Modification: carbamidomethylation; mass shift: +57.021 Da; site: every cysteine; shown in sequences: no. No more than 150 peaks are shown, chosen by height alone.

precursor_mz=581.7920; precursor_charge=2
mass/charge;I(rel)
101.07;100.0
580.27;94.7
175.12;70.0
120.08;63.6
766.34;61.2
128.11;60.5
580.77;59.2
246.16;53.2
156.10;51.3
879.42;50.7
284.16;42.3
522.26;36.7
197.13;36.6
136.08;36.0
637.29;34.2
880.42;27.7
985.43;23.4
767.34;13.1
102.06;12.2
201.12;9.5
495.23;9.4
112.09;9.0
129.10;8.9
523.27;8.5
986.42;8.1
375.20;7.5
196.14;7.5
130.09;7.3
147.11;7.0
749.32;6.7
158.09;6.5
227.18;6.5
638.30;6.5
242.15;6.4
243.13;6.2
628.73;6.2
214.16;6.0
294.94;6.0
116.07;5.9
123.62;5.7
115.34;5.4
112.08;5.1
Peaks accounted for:
imm(Q): 101.07
imm(E): 102.06
imm(R-NH3): 112.09
imm(F): 120.08
a1: 128.11
b1: 156.10
y1-NH3: 158.09
y1: 175.12
internal-QI-CO: 214.16
internal-QI: 242.15
internal-IE: 243.13
y2: 246.16
b2: 284.16
y3: 375.20
y8-H2O++: 495.23
y4: 522.26
y4 isotope: 523.27
y5: 637.29
y6: 766.34
y6 isotope: 767.34
y7: 879.42
y7 isotope: 880.42
Assignment: [Acetyl]-LQIEDFEAR (confidence 99%)
Modifications: acetylation on the N-terminus
Elemental formula: C51H79N13O18
Monoisotopic mass: 1161.5666 Da
Bond coverage: 8 of 8
From protein: NADH dehydrogenase [ubiquinone] 1 alpha subcomplex subunit 13 (NDUFA13, Q9P0J0)
Location: 60-68
Protein's organism: Homo sapiens
Observed mass: 1161.569 Da
Order not fixed by the main ion series: none

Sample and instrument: The sample material stems from Homo sapiens. Sample conditions: run type: fraction series; material: post-mortem brain tissue; clinical group: dementia; fraction: ERLIC fraction 12. Digestion of the proteins employed trypsin. Fragmentation was done with HCD.